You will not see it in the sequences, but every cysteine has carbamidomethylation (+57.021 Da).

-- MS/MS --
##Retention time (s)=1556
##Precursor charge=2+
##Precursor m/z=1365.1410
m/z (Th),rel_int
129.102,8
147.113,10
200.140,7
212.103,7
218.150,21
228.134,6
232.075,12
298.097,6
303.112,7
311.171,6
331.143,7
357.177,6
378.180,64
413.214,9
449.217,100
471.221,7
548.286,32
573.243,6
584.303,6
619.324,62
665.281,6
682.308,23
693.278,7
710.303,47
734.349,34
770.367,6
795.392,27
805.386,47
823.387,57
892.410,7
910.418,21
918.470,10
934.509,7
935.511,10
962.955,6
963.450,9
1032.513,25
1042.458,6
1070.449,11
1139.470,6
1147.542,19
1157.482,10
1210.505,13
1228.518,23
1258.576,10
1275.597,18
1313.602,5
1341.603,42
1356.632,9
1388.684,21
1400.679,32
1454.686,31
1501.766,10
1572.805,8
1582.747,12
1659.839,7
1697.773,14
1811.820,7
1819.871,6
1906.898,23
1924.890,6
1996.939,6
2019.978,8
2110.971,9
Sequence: GAVNACHLSCSALLQDNIADAVACAK
Reliability: 99%
Elemental formula: C111H185N35O39S3; Calculated mass: 2728.2731 Da; Backbone bonds with an ion: 22 of 25; Protein match: Lysozyme C (LYZ, P61626); Location: 90-115; Species: Homo sapiens
Explained peaks:
- 449.22: y4
- 378.18: y3
- 619.32: y6
- 823.39: b8
- 805.39: y8
- 710.30: b7
- 1341.60: b13
- 734.35: y7
- 548.29: y5
- 1454.69: b14
- 795.39: a8
- 1032.51: y10
- 682.31: a7
- 1228.52: b12
- 1906.90: y18
- 910.42: b9
- 1388.68: y13
- 218.15: y2
- 1147.54: y11
- 1275.60: y12
- 1697.77: b16
- 1210.51: b12-H2O
- 232.08: internal AC
- 1582.75: b15
- 1070.45: b10
- 1501.77: y14
- 1258.58: y12-NH3
- 1157.48: b11
- 147.11: y1
- 918.47: y9
- 2110.97: b20
- 1356.63: p-NH3²⁺
- 413.21: b5
- 963.45: b18²⁺ 13C
- 1572.81: y15
- 129.10: y1-H2O
- 2019.98: y19
- 1659.84: y16
- 892.41: b9-H2O
- 693.28: b7-NH3
- 303.11: internal ACA
- 200.14: a3
- 1811.82: b17
- 471.22: internal LQDN
- 331.14: internal VAC
- 298.10: internal CH
- 1139.47: b11-H2O
- 1819.87: y17
- 357.18: internal LQD
- 962.96: b18²⁺
- 1924.89: b18
- 228.13: b3
- 1042.46: a10
- 573.24: b6
- 1313.60: a13

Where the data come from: Sample origin: Homo sapiens. Sample conditions: material: sputum. Protease for the digest: trypsin. Instrument = Q Exactive HF.